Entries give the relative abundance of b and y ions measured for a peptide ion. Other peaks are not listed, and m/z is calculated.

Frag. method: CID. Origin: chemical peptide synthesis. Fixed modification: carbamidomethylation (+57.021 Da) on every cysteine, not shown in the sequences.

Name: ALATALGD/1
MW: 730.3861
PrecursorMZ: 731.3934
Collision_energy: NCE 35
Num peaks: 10
256.166 3 b3
304.150 4 y3
357.213 10 b4
375.187 4 y4
428.250 40 b5
476.235 15 y5
541.334 100 b6
547.272 12 y6
598.356 39 b7
660.356 17 y7

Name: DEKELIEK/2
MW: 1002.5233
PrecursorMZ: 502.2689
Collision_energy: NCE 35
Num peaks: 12
147.113 4 y1
245.077 9 b2
276.155 19 y2
373.172 4 b3
380.234 35 y6²⁺
389.239 17 y3
444.755 100 y7²⁺
615.298 11 b5
631.366 61 y5
728.383 13 b6
759.461 41 y6
857.425 11 b7

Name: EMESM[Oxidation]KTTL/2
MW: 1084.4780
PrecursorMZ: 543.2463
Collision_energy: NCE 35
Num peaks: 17
233.150 43 y2
261.090 6 b2
334.197 8 y3
348.683 4 y6²⁺
390.133 8 b3
413.205 16 y7²⁺
427.175 2 b7²⁺
462.292 55 y4
477.699 100 b8²⁺
478.725 33 y8²⁺
609.328 16 y5
624.200 6 b5
696.360 43 y6
752.295 4 b6
825.402 35 y7
853.343 16 b7
954.391 14 b8

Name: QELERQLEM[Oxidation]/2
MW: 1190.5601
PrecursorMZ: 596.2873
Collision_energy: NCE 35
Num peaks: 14
258.108 20 b2
295.096 60 y2
371.193 20 b3
408.180 40 y3
449.243 40 b7²⁺
467.737 40 y7²⁺
500.235 40 b4
513.764 40 b8²⁺
692.340 100 y5
784.395 20 b6
821.382 40 y6
897.479 80 b7
934.466 60 y7
1026.521 80 b8